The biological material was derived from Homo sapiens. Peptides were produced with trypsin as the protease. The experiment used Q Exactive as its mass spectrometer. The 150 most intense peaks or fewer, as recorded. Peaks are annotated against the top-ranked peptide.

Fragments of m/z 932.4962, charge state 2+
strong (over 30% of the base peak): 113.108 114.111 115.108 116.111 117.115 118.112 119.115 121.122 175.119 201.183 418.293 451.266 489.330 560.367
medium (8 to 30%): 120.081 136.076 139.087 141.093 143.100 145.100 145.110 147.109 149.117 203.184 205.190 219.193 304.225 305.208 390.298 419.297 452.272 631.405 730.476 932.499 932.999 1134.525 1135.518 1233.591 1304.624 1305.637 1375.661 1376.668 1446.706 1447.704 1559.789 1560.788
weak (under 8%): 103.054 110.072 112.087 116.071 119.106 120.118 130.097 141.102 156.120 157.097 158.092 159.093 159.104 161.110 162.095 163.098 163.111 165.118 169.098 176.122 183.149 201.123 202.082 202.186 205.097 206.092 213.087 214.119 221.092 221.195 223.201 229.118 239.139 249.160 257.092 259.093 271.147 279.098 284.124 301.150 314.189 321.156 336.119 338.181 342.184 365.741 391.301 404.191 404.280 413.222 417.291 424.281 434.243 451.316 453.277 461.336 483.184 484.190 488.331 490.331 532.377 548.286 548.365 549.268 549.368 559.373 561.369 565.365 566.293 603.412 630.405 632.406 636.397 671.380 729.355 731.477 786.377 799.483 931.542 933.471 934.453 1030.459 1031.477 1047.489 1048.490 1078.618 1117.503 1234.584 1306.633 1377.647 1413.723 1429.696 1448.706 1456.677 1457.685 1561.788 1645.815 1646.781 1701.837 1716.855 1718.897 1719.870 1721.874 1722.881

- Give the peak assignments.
  175.119 [y1 +R], 338.181 [y2 +Y], 451.266 [y3 +L], 566.293 [y4 +D], 729.355 [y5 +Y], 786.377 [y6 +G], 1047.489 [y8 +NF], 1134.525 [y9 +S], 1233.591 [y10 +V], 1304.624 [y11 +A], 1375.661 [y12 +A], 1446.706 [y13 +A], 418.293 [b1 +[+304.2054]-L], 489.330 [b2 +A], 560.367 [b3 +A], 631.405 [b4 +A], 730.476 [b5 +V], 1078.618 [b8 +SNF], 1413.723 [b11 +GYD], 158.092 [y1-NH3], 321.156 [y2-NH3], 434.243 [y3-NH3], 548.286 [y4-H2O], 549.268 [y4-NH3], 1030.459 [y8-NH3], 1117.503 [y9-NH3], 390.298 [a1], 461.336 [a2], 532.377 [a3], 603.412 [a4], 932.499 [precursor^2], 201.123 [DL-CO internal], 202.082 [SN internal], 205.097 [FG internal], 214.119 [AAA internal], 221.092 [GY internal], 229.118 [DL internal], 279.098 [YD internal], 301.150 [VSN internal], 336.119 [GYD internal], 483.184 [FGYD internal], 112.087 [imm. R-NH3], 136.076 [imm. Y], 113.108 [reporter ion], 114.111 [reporter ion], 115.108 [reporter ion], 116.111 [reporter ion], 117.115 [reporter ion], 118.112 [reporter ion], 119.106 [reporter ion], 119.115 [reporter ion], 120.118 [reporter ion], 121.122 [reporter ion], 176.122 [y1+i], 391.301 [a1+i], 419.297 [b1+i], 452.272 [y3+i], 453.277 [y3+2i], 484.190 [FGYD internal+i], 490.331 [b2+i], 561.369 [b3+i], 632.406 [b4+i], 731.477 [b5+i], 932.999 [precursor^2+i], 1048.490 [y8+i], 1135.518 [y9+i], 1234.584 [y10+i], 1305.637 [y11+i], 1306.633 [y11+2i], 1376.668 [y12+i], 1447.704 [y13+i], 1448.706 [y13+2i]

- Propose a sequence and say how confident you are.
  [+304.2054]-LAAAVSNFGYDLYR, near certain

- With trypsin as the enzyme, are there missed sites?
  None were missed.

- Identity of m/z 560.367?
  The peak at m/z 560.367 is b3: the first 3 residues (LAA), charge 1+.

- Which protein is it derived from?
  Pigment epithelium-derived factor (SERPINF1, P36955), residues 54 to 67; it is shared, with other genes numbering 1.

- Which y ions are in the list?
  y1, y2, y3, y4, y5, y6, y8, y9, y10, y11, y12 and y13.